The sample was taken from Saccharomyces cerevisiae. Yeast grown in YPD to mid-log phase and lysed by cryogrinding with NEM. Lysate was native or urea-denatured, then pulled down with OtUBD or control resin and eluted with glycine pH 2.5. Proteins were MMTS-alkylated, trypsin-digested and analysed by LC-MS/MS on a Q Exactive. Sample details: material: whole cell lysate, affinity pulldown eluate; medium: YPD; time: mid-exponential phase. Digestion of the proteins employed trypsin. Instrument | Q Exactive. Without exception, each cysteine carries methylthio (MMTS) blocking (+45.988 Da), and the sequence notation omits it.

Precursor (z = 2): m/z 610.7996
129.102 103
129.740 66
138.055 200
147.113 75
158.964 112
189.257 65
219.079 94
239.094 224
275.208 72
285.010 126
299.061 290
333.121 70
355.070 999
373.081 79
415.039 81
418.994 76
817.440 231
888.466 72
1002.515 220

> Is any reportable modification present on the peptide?
Yes. Mods: oxidation on M2.

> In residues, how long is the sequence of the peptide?
Length: 11 residues.

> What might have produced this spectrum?
1. AM(+15.99)NAAENEVKK - 99%

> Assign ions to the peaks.
y1-H2O at 129.10 | y1 at 147.11 | b2 at 219.08 | y2 at 275.21 | b3 at 333.12 | y7 at 817.44 | y8 at 888.47 | y9 at 1002.52

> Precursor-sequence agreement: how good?
The calculated m/z is 610.8006, so the error is -1.7 ppm.